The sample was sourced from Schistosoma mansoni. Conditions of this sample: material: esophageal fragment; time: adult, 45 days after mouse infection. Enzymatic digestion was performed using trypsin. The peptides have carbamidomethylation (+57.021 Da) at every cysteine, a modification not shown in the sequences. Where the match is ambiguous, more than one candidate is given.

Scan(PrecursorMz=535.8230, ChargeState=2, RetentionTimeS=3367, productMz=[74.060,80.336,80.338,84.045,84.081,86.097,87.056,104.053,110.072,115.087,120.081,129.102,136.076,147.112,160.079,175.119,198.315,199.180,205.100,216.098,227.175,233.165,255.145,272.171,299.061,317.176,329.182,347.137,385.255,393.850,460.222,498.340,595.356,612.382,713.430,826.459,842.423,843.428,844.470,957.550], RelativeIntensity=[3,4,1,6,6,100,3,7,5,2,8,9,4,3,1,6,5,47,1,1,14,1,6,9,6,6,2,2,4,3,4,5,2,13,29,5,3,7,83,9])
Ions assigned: 175.119 (y1), 272.171 (y2), 385.255 (y3), 498.340 (y4), 612.382 (y5), 713.430 (y6), 844.470 (y7), 957.550 (y8), 227.175 (b2), 255.145 (y2-NH3), 595.356 (y5-NH3), 826.459 (y7-H2O), 199.180 (a2), 216.098 (int TN), 329.182 (int TNL), 347.137 (int MTN), 460.222 (int IMTN), 74.060 (T immonium), 86.097 (L/I immonium), 87.056 (N immonium), 104.053 (M immonium)
Sequence: IIMTNLLPR
Reliability: almost certain
Modified residues: none | Intensity explained: 82% | Bonds covered: 8 of 8 | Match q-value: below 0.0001 | Measured neutral mass: 1069.631 Da